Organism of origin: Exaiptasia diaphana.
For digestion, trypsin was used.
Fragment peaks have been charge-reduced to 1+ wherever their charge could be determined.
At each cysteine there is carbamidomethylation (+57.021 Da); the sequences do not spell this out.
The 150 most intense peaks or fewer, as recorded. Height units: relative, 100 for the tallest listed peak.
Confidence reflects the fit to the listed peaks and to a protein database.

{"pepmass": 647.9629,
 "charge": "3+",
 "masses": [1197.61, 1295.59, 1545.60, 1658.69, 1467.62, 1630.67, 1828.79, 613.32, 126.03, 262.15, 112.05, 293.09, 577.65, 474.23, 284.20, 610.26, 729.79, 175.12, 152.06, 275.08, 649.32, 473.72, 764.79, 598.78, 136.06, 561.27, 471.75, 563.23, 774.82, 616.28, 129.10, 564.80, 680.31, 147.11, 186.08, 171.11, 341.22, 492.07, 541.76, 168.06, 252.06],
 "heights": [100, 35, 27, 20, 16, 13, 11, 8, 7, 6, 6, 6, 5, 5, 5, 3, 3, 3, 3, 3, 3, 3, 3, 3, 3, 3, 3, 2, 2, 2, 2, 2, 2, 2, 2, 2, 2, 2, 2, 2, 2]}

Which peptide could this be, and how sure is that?
IGIISNQENDCHSPDSR (prob. 99%)

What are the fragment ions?
171.11 b2; 175.12 y1; 262.15 y2; 284.20 b3; 474.23 y4; 561.27 y5; 680.31 y6-H2O; 729.79 y12 2+; 764.79 y13-NH3 2+; 1545.60 y13; 1658.69 y14; 1828.79 y16